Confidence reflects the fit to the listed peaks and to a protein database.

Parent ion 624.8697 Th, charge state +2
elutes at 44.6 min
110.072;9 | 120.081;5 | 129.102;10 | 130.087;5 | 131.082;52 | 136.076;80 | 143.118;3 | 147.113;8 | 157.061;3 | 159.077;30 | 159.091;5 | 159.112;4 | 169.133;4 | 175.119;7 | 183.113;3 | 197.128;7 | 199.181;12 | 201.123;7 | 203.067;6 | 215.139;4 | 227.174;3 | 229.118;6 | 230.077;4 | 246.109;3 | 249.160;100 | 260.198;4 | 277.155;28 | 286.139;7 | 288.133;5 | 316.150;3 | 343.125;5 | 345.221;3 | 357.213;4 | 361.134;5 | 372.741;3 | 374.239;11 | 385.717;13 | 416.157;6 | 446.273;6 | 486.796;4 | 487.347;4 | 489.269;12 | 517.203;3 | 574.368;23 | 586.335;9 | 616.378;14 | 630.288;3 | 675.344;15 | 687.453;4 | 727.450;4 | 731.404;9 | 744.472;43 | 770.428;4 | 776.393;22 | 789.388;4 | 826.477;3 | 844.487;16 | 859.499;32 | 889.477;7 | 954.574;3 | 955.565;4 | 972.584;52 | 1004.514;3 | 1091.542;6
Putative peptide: YILDGISALRK - confident, 99%
Formula: C57H97N15O16; Share of listed intensity explained: 67%; Source protein: Interleukin-6 (IL6, P05231); Taxon: Homo sapiens; Observed mass: 1247.725 Da; Residues the ladder does not order: Y1-I2, S7-R10
Explained peaks: 129.102 = y1-H2O | 130.087 = y1-NH3 | 131.082 = int SA-CO | 136.076 = imm(Y) | 147.113 = y1 | 159.077 = int SA | 183.113 = int IS-H2O | 199.181 = int IL-CO | 201.123 = int IS | 227.174 = int IL | 229.118 = int LD | 249.160 = a2 | 277.155 = b2 | 286.139 = int LDG | 372.741 = y7 2+ | 486.796 = y9 2+ | 574.368 = y5 | 687.453 = y6 | 727.450 = y7-NH3 | 744.472 = y7 | 859.499 = y8 | 954.574 = y9-H2O | 955.565 = y9-NH3 | 972.584 = y9

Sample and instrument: Taxonomy: Homo sapiens. Recorded for this sample: material: PBMC supernatant (secretome). Enzyme: trypsin. The method of fragmentation was HCD.